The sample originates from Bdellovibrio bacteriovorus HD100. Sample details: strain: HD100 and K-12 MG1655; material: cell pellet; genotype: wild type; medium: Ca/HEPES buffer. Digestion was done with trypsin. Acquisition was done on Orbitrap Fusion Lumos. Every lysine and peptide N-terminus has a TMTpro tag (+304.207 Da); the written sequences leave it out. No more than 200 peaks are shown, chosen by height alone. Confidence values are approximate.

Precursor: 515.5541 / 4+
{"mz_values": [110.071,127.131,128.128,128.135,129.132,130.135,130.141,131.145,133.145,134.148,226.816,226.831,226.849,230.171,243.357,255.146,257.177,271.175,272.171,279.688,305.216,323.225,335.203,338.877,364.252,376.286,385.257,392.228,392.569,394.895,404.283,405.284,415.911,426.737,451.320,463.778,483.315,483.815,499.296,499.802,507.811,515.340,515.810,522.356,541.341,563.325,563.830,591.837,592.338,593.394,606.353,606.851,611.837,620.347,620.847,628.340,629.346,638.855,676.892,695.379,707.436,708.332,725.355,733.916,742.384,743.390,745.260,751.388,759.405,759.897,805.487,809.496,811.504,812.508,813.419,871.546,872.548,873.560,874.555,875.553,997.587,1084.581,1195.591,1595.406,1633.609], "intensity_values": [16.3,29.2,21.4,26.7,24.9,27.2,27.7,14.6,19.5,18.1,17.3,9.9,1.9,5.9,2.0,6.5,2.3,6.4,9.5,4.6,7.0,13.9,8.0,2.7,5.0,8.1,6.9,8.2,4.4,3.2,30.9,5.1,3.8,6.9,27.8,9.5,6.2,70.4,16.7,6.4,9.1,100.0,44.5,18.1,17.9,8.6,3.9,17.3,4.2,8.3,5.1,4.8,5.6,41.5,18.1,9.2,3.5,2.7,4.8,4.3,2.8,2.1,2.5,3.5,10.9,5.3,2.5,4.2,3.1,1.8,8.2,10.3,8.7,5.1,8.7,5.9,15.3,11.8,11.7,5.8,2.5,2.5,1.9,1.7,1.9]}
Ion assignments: y_1 451.32 | y_2 522.36 | y_3 593.39 | y_4 707.44 | b_6++ 463.78 | b_7 997.59 | b_7++ 499.30 | b_8++ 563.33 | b_9++ 591.84 | b_9+++ 394.90 | b_10++ 620.35 | b_11++ 676.89 | b_12++ 733.92 | b_10-NH3++ 611.84 | immonium H 110.07 | tag ion 305.22 | reporter 127.13 | reporter 128.13 | reporter 128.14 | reporter 129.13 | reporter 130.14 | reporter 130.14 | reporter 131.15 | reporter 133.15 | reporter 134.15 | b_7++ 13C 499.80 | b_8++ 13C 563.83 | b_9++ 13C 592.34 | b_10++ 13C 620.85
Rank 1: RAHSVAAQGGINAAK
Assignment confidence: secure, 99%
Error: -3.4 ppm
Bond coverage: 9 of 14
Species: Bdellovibrio bacteriovorus
Stretches of unproven order: R1-A6